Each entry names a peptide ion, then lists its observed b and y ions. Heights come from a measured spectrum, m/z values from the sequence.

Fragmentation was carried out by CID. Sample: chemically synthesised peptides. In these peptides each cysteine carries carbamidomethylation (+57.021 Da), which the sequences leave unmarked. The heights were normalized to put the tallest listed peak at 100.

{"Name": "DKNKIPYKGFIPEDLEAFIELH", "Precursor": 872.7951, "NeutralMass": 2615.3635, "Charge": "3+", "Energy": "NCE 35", "peaks": [[269.161, 3, "y2"], [358.172, 3, "b3"], [398.203, 5, "y3"], [486.267, 11, "b4"], [494.285, 3, "b8 2+"], [511.287, 5, "y4"], [522.795, 2, "b9 2+"], [599.351, 29, "b5"], [652.872, 31, "b11 2+"], [656.825, 28, "y11 2+"], [658.356, 12, "y5"], [696.404, 1, "b6"], [701.398, 2, "b12 2+"], [713.367, 5, "y12 2+"], [729.393, 15, "y6"], [765.919, 4, "b13 2+"], [823.433, 7, "b14 2+"], [858.436, 5, "y7"], [859.467, 2, "b7"], [879.975, 11, "b15 2+"], [944.496, 7, "b16 2+"], [960.991, 1, "y16 2+"], [971.520, 19, "y8"], [980.015, 17, "b17 2+"], [987.562, 6, "b8"], [1009.517, 41, "y17 2+"], [1044.584, 11, "b9"], [1053.549, 11, "b18 2+"], [1066.059, 33, "y18 2+"], [1086.547, 14, "y9"], [1110.091, 17, "b19 2+"], [1130.107, 13, "y19 2+"], [1174.612, 43, "b20 2+"], [1187.128, 16, "y20 2+"], [1191.652, 5, "b10"], [1215.589, 6, "y10"], [1231.154, 68, "b21 2+"], [1304.736, 37, "b11"], [1312.642, 100, "y11"], [1425.726, 5, "y12"], [1629.816, 4, "y14"]]}

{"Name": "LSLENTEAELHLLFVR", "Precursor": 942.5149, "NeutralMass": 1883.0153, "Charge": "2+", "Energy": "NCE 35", "peaks": [[421.256, 40, "y3"], [534.340, 50, "y4"], [613.848, 10, "y10 2+"], [647.424, 50, "y5"], [721.394, 30, "y12 2+"], [784.483, 100, "y6"], [785.915, 70, "y13 2+"], [787.383, 30, "b7"], [842.457, 60, "y14 2+"], [855.459, 10, "b15 2+"], [858.420, 20, "b8"], [885.973, 20, "y15 2+"], [897.567, 80, "y7"], [987.463, 10, "b9"], [1026.609, 50, "y8"], [1097.647, 80, "y9"], [1100.547, 20, "b10"], [1226.689, 60, "y10"], [1237.606, 30, "b11"], [1327.737, 30, "y11"], [1350.690, 50, "b12"], [1441.780, 20, "y12"], [1463.774, 40, "b13"], [1610.842, 20, "b14"], [1709.911, 20, "b15"]]}

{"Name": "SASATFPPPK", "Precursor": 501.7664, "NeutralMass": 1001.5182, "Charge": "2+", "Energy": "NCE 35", "peaks": [[147.113, 2, "y1"], [159.076, 19, "b2"], [244.166, 10, "y2"], [246.108, 13, "b3"], [317.146, 13, "b4"], [341.218, 31, "y3"], [343.697, 2, "y6 2+"], [379.216, 1, "y7 2+"], [418.193, 17, "b5"], [422.732, 68, "y8 2+"], [438.271, 100, "y4"], [458.250, 9, "y9 2+"], [565.262, 29, "b6"], [585.340, 50, "y5"], [662.314, 16, "b7"], [686.387, 68, "y6"], [757.424, 28, "y7"], [759.367, 7, "b8"], [844.456, 83, "y8"], [856.420, 10, "b9"]]}

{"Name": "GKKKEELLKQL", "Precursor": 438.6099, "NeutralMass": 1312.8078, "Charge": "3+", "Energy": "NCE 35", "peaks": [[132.102, 7, "y1"], [186.124, 12, "b2"], [194.631, 4, "y3 2+"], [221.660, 4, "b4 2+"], [251.173, 2, "y4 2+"], [260.160, 11, "y2"], [286.182, 7, "b5 2+"], [307.715, 1, "y5 2+"], [314.219, 4, "b3"], [350.703, 17, "b6 2+"], [372.237, 14, "y6 2+"], [388.255, 11, "y3"], [407.245, 41, "b7 2+"], [442.314, 3, "b4"], [463.787, 20, "b8 2+"], [500.806, 15, "y8 2+"], [501.340, 24, "y4"], [527.835, 66, "b9 2+"], [564.853, 100, "y9 2+"], [571.356, 8, "b5"], [591.864, 58, "b10 2+"], [614.424, 11, "y5"], [628.900, 6, "y10 2+"], [700.399, 3, "b6"], [743.466, 3, "y6"], [813.483, 2, "b7"], [926.567, 13, "b8"]]}

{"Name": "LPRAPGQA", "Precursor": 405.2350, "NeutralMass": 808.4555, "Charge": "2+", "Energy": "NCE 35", "peaks": [[211.144, 4, "b2"], [218.114, 2, "y2"], [296.682, 3, "b6 2+"], [300.167, 3, "y6 2+"], [348.693, 33, "y7 2+"], [360.711, 100, "b7 2+"], [367.245, 4, "b3"], [372.188, 12, "y4"], [438.282, 12, "b4"], [443.225, 2, "y5"], [535.335, 1, "b5"], [592.357, 8, "b6"], [599.326, 10, "y6"], [696.379, 7, "y7"], [720.415, 4, "b7"]]}

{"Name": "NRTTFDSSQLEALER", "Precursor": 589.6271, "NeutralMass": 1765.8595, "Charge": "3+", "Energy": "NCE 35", "peaks": [[175.119, 3, "y1"], [271.151, 3, "b2"], [304.162, 30, "y2"], [309.166, 1, "y5 2+"], [365.708, 12, "y6 2+"], [368.175, 2, "b6 2+"], [411.691, 3, "b7 2+"], [417.246, 28, "y3"], [429.738, 9, "y7 2+"], [455.207, 9, "b8 2+"], [473.247, 8, "b4"], [488.283, 51, "y4"], [516.770, 6, "y9 2+"], [519.236, 49, "b9 2+"], [574.283, 6, "y10 2+"], [575.778, 100, "b10 2+"], [617.325, 90, "y5"], [620.315, 5, "b5"], [640.299, 41, "b11 2+"], [647.817, 2, "y11 2+"], [675.818, 40, "b12 2+"], [730.409, 53, "y6"], [732.360, 48, "b13 2+"], [735.342, 8, "b6"], [748.865, 2, "y13 2+"], [796.881, 29, "b14 2+"], [822.374, 8, "b7"], [858.468, 12, "y7"], [909.406, 8, "b8"], [945.500, 2, "y8"], [1032.532, 1, "y9"], [1037.465, 15, "b9"], [1150.549, 2, "b10"]]}

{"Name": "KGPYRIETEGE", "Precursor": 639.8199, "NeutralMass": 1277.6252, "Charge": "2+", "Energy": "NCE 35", "peaks": [[205.082, 8, "y2"], [334.124, 3, "y3"], [358.216, 2, "b6 2+"], [417.204, 4, "y7 2+"], [422.737, 6, "b7 2+"], [435.172, 10, "y4"], [446.240, 2, "b4"], [473.261, 13, "b8 2+"], [498.735, 3, "y8 2+"], [537.783, 89, "b9 2+"], [547.262, 20, "y9 2+"], [564.215, 7, "y5"], [566.293, 42, "b10 2+"], [575.772, 17, "y10 2+"], [602.341, 10, "b5"], [677.299, 5, "y6"], [715.425, 10, "b6"], [833.400, 11, "y7"], [844.468, 36, "b7"], [945.515, 5, "b8"], [996.463, 4, "y8"], [1074.558, 7, "b9"], [1093.516, 30, "y9"], [1131.579, 4, "b10"], [1150.537, 100, "y10"]]}

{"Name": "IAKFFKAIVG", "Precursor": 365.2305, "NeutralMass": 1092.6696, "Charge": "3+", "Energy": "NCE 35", "peaks": [[157.115, 6, "b3 2+"], [175.108, 6, "y2"], [185.128, 15, "b2"], [288.192, 6, "y3"], [313.223, 3, "b3"], [403.750, 3, "b7 2+"], [455.281, 12, "y8 2+"], [460.292, 26, "b4"], [487.324, 3, "y5"], [490.800, 100, "y9 2+"], [509.826, 56, "b9 2+"], [607.360, 15, "b5"], [735.455, 3, "b6"]]}